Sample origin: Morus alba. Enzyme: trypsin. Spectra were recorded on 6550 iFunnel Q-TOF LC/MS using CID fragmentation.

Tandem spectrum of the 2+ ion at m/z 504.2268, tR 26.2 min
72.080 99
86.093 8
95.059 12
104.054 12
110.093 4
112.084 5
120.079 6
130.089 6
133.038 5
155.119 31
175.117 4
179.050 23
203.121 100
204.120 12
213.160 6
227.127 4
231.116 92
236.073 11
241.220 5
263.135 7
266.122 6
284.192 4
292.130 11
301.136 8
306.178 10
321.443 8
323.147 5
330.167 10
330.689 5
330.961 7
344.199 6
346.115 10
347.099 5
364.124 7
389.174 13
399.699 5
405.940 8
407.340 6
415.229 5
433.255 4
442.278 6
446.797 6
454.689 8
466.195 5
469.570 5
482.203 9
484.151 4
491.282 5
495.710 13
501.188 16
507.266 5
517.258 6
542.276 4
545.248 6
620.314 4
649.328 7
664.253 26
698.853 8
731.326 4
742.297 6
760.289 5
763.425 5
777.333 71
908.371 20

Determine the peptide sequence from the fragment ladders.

The precursor appears at m/z 504.2268 with charge 2+; its neutral mass is 1006.439 Da.

Reading the y ions from the C-terminus, with water plus a proton (19.018) as the start:
y1 179.050: +160.032 = C(+57.02)
y2 236.073: +57.023 = G
y3 364.124: +128.051 = Q
y4 501.188: +137.064 = H
y5 664.253: +163.065 = Y
y6 777.333: +113.080 = L/I
y7 908.371: +131.038 = M
From the last y ion to the intact peptide (MH+): 99.08 = V

b fragments, read from the N-terminus, starting with one proton (1.007):
b2 231.116: +230.109 = a gap, perhaps E + T, or M + V
b3 344.199: +113.083 = L/I
b4 507.266: +163.067 = Y

So the match is VMLYHQGC(cam), and its mass works out to 1006.436 Da. The steps do not tell L from I, so the letters chosen there are not shown by the ladders.

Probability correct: 99%
Ion assignments: 72.080: immonium V, 86.093: immonium L/I, 104.054: immonium M, 179.050: y1+, 203.121: a2+, 231.116: b2+, 236.073: y2+, 323.147: HQG internal, 344.199: b3+, 347.099: y3-NH3+, 364.124: y3+, 389.174: y6++, 454.689: y7++, 484.151: y4-NH3+, 495.710: parent-NH3++, 501.188: y4+, 507.266: b4+, 542.276: LYHQ internal, 664.253: y5+, 777.333: y6+, 908.371: y7+